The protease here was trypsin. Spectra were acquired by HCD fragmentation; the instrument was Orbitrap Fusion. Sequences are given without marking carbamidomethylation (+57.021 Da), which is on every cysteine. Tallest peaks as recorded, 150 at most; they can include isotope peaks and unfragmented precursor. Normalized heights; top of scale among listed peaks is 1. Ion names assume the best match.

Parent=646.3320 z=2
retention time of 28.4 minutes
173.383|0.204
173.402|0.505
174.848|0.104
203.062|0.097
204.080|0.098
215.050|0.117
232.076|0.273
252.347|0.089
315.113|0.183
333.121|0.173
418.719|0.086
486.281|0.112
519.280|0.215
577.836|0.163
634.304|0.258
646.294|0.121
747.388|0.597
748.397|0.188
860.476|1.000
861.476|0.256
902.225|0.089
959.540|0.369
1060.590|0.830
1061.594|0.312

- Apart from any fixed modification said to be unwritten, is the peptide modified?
  The answer is no.

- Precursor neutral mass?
  1290.649 Da; that is (m/z − 1.00728) times 2.

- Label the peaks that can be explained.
  204.080 [a2] | 232.076 [b2] | 315.113 [b3-H2O] | 333.121 [b3] | 519.280 [y5] | 634.304 [y6] | 747.388 [y7] | 748.397 [y7 isotope] | 860.476 [y8] | 861.476 [y8 isotope] | 959.540 [y9] | 1060.590 [y10] | 1061.594 [y10 isotope]

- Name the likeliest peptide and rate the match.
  {"ACTVLLDGESVK": "99%"}